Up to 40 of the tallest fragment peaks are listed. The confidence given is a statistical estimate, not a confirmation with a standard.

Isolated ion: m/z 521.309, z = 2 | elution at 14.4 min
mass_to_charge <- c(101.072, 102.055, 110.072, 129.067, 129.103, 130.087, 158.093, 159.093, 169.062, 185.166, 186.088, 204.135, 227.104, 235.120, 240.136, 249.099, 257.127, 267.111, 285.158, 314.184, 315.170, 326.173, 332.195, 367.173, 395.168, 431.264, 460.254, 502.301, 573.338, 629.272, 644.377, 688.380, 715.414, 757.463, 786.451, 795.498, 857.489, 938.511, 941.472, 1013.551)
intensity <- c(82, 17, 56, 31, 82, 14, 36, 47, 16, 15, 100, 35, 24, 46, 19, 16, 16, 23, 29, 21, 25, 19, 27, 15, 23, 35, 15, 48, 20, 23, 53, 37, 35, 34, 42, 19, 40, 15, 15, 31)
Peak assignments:
186.088 → b2
101.072 → Q immonium
129.103 → y1-H2O
644.377 → y6
158.093 → a2
757.463 → y7
285.158 → b3
573.338 → y5
169.062 → b2-NH3
460.254 → y4
130.087 → y1-NH3
Candidate peptides: {"ANVIAIANQK": "very high"}
Chemical formula: C45H80N14O14 | Monoisotopic mass: 1040.5978 Da | Intensity explained: 37% | Bond coverage: 5 of 9 | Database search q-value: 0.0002 | Protein: Sporulation initiation inhibitor protein Soj (DEACI_0443, A0A8S0WL41) | Protein's organism: Acididesulfobacillus acetoxydans
Likely co-fragmented peptide: GAEHPHLAQKPEVWAVQGK, 4+, precursor 521.28. Ions: b2 129.067, y2 204.135, y3 332.195, b4 395.168, y4 431.264, y5 502.301, y6 688.380, y9 1013.551

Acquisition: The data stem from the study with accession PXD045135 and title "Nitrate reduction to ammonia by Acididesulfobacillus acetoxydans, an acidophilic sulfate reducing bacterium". The sample derives from Acididesulfobacillus acetoxydans. The sample: strain: DSM 29876; material: cells; medium: anoxic basal medium with glycerol and yeast extract; time: mid-exponential phase; treatment: nitrate as electron acceptor (20 mM nitrate). The sample was digested using trypsin. Mass spectrometer Orbitrap Exploris 480, fragmentation HCD.